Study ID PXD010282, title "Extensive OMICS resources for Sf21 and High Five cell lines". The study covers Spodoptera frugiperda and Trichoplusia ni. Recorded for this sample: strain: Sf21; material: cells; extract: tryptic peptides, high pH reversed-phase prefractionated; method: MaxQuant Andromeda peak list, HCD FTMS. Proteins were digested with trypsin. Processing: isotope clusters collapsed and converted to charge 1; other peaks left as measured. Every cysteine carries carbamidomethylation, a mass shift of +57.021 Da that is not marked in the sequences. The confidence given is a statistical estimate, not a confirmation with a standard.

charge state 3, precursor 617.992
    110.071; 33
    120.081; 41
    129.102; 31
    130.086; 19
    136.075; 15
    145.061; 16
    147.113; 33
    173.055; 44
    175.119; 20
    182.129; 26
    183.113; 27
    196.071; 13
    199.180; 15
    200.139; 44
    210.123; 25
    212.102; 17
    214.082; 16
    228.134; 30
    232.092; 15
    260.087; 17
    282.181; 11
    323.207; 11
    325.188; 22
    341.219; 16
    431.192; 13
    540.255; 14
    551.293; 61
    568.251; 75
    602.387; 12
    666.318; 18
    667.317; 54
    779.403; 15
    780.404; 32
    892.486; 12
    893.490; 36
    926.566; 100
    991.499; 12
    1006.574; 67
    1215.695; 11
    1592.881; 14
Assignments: 110.071 -> H immonium | 120.081 -> F immonium | 129.102 -> y1-18 | 130.086 -> y1-17 | 145.061 -> a2 | 147.113 -> y1 | 173.055 -> b2 | 232.092 -> a3 | 260.087 -> b3 | 325.188 -> internal PNL | 341.219 -> internal NLL | 431.192 -> internal PGFE | 568.251 -> internal PGFEH | 602.387 -> y5 | 667.317 -> internal PGFEHV | 926.566 -> y8 | 1592.881 -> y14
Proposed sequence: DGSPGFEHVPNLLQTIK
Confidence: very likely
Calculated mass: 1850.9527 Da | From protein: Uncharacterized protein LOC118271831 (LOC118271831, A0A9R0D820) | Position in protein: 466-482